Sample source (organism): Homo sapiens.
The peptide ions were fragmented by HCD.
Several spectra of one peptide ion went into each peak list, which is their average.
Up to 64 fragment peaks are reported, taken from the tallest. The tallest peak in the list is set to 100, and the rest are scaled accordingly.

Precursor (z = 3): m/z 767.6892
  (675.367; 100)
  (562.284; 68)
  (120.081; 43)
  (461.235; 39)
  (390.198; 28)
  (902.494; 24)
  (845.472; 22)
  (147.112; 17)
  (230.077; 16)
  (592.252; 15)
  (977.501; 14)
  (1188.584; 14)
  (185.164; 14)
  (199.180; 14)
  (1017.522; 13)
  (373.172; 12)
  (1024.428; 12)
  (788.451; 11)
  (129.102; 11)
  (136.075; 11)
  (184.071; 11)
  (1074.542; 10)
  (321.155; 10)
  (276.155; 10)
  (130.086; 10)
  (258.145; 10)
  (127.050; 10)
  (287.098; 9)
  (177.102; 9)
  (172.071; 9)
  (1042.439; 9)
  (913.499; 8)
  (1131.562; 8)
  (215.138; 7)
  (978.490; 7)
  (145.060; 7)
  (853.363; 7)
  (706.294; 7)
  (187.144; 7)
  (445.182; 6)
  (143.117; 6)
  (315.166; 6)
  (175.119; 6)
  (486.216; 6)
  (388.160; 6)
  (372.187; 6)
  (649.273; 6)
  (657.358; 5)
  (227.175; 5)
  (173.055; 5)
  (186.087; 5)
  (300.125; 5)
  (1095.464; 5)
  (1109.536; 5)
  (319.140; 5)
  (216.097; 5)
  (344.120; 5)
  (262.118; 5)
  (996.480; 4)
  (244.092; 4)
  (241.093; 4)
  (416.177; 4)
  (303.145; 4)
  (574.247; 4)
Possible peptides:
#1 GSGFGGFGGFGGGAGGGDGGILTANEK [99%]
Chemical formula: C99H145N29O35
Explained intensity: 84%
Bonds covered: 15 of 26
Protein match: Keratin, type I cytoskeletal 9 (KRT9, P35527)
Location: 128-154
Organism: Homo sapiens
Order not fixed by the main ion series: G1-S2, G3-G13
What each peak is:
m/z 120.08: imm(F)
m/z 127.05: b2-H2O
m/z 129.10: y1-H2O
m/z 130.09: y1-NH3
m/z 145.06: b2
m/z 147.11: y1
m/z 172.07: int(GGG)
m/z 173.06: int(GD)
m/z 184.07: b3-H2O
m/z 186.09: int(AN)
m/z 187.14: int(LT-CO)
m/z 199.18: int(IL-CO)
m/z 215.14: int(LT)
m/z 216.10: int(NE-CO)
m/z 227.18: int(IL)
m/z 230.08: int(GGD)
m/z 244.09: int(NE)
m/z 258.15: y2-H2O
m/z 262.12: int(GFG)
m/z 276.16: y2
m/z 287.10: int(GGGD)
m/z 319.14: int(GFGG)
m/z 372.19: y3-H2O
m/z 373.17: y3-NH3
m/z 388.16: b5-H2O
m/z 390.20: y3
m/z 416.18: int(TANE)
m/z 445.18: b6-H2O
m/z 461.24: y4
m/z 562.28: y5
m/z 592.25: b7-H2O
m/z 649.27: b8-H2O
m/z 657.36: y6-H2O
m/z 675.37: y6
m/z 706.29: b9-H2O
m/z 788.45: y7
m/z 845.47: y8
m/z 853.36: b10-H2O
m/z 902.49: y9
m/z 1017.52: y10
m/z 1024.43: b13-H2O
m/z 1042.44: b13
m/z 1074.54: y11
m/z 1095.46: b14-H2O
m/z 1131.56: y12
m/z 1188.58: y13